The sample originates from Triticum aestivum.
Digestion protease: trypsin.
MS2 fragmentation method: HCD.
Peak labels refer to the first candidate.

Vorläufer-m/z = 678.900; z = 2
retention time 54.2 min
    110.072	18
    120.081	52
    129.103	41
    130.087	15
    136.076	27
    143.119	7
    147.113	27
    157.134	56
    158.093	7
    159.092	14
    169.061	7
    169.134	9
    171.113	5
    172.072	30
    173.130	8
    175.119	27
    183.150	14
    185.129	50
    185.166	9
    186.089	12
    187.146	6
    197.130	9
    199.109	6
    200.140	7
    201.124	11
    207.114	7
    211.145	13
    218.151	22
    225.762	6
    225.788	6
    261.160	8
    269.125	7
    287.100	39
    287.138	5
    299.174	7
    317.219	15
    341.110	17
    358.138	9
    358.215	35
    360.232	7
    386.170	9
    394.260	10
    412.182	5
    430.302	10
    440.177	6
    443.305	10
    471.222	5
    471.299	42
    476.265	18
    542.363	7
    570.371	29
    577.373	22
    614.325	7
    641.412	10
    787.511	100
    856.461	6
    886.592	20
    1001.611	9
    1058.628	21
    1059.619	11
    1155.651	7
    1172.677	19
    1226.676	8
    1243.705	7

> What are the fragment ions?
| m/z | ion |
|---|---|
| 147.113 | y1 +K |
| 218.151 | y2 +A |
| 317.219 | y3 +V |
| 430.302 | y4 +L |
| 577.373 | y5 +F |
| 787.511 | y7 +PI |
| 394.260 | y7(2+) |
| 886.592 | y8 +V |
| 1001.611 | y9 +D |
| 1058.628 | y10 +G |
| 1172.677 | y11 +N |
| 1243.705 | y12 +A |
| 185.129 | b2 +IA |
| 299.174 | b3 +N |
| 471.222 | b5 +GD |
| 129.103 | y1-18 |
| 130.087 | y1-17 |
| 200.140 | y2-18 |
| 201.124 | y2-17 |
| 1155.651 | y11-17 |
| 1226.676 | y12-17 |
| 157.134 | a2 |
| 143.119 | int. VA-28 |
| 158.093 | int. AN-28 |
| 169.134 | int. VP-28 |
| 171.113 | int. VA |
| 172.072 | int. NG |
| 183.150 | int. PI-28 |
| 186.089 | int. AN |
| 197.130 | int. VP |
| 211.145 | int. PI |
| 261.160 | int. IF |
| 287.100 | int. NGD |
| 358.138 | int. ANGD |
| 358.215 | int. PIF |
| 360.232 | int. FLV |
| 386.170 | int. NGDV |
| 471.299 | int. PIFL |
| 570.371 | int. PIFLV |
| 120.081 | immonium F |

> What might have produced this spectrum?
IANGDVPIFLVAK [near certain]

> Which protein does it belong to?
Clp R domain-containing protein (LOC123122316, A0A3B6MVC4), residues 320 to 332 (not unique: other genes encoding it, 3).

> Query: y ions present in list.
y1, y2, y3, y4, y5, y7, y8, y9, y10, y11 and y12.